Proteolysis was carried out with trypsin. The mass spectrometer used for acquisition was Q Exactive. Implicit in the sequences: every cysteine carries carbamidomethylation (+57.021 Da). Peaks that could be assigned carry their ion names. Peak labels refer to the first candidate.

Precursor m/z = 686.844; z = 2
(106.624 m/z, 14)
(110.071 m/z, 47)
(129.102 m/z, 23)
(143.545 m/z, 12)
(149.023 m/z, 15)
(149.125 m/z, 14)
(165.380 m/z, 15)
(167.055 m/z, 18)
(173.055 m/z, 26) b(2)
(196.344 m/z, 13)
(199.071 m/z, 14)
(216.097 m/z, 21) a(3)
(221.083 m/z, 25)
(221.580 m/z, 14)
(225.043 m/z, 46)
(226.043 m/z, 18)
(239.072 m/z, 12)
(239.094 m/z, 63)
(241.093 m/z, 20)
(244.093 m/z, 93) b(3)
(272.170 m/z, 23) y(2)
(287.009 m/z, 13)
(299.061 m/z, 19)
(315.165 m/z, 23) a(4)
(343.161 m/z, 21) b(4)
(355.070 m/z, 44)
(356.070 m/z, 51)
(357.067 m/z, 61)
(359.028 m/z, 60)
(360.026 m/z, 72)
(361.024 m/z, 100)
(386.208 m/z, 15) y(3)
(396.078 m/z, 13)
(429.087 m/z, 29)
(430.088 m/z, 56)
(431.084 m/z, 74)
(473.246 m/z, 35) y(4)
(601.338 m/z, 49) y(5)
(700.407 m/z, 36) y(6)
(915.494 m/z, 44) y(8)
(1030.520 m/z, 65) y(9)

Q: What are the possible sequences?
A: N[Deamidated]GAVDSQVKSNPR
Estimated confidence: near certain
Could also be: none

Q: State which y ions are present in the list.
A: y2, y3, y4, y5, y6, y8 and y9.

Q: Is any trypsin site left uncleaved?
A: The chain stayed uncut after K9, which makes 1.

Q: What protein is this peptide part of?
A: Large ribosomal subunit protein uL2cz/uL2cy (rpl2-A, P56791), residues 15 to 27; number of other genes with the same peptide: 1.

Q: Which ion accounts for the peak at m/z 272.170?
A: m/z 272.170: y(2), the last 2 residues (PR), charge 1+.